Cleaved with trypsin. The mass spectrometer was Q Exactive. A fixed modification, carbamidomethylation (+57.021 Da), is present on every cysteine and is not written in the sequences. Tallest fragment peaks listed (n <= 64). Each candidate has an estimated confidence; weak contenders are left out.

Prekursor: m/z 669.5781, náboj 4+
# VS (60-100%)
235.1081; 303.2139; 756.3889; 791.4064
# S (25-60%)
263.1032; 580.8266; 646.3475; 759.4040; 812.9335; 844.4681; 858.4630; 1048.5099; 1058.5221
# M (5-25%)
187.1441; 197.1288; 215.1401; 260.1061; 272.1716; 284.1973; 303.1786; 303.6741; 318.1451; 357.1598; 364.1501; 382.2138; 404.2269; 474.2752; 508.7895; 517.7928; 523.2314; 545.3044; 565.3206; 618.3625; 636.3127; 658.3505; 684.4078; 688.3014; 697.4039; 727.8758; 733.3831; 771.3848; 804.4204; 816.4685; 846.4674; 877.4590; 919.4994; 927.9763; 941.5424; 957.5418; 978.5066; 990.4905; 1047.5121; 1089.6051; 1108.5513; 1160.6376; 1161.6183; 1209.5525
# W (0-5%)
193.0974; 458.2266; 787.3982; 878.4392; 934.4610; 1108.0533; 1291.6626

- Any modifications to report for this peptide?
  No, none to report.

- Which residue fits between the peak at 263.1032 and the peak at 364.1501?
  A difference of 101.0469 is observed; it matches threonine (T), residue mass 101.0477.

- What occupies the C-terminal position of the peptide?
  R = arginine.

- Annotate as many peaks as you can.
  * 303.2139 = y2
* 791.4064 = y6
* 919.4994 = y7
* 1089.6051 = y9
* 545.3044 = y9++
* 1160.6376 = y10
* 580.8266 = y10++
* 646.3475 = y11++
* 727.8758 = y12++
* 756.3889 = y13++
* 812.9335 = y14++
* 877.4590 = y15++
* 927.9763 = y16++
* 978.5066 = y17++
* 1058.5221 = y18++
* 1108.0533 = y19++
* 771.3848 = y20+++
* 263.1032 = b2
* 364.1501 = b3
* 804.4204 = y14-NH3++
* 235.1081 = a2
* 197.1288 = int(PV)
* 260.1061 = int(VC)
* 357.1598 = int(PVC)
* 688.3014 = int(PVCTTE)
* 1108.5513 = y19++ iso1

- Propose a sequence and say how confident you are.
  DFTPVCTTELGYMAGLKPEFDKR - 99%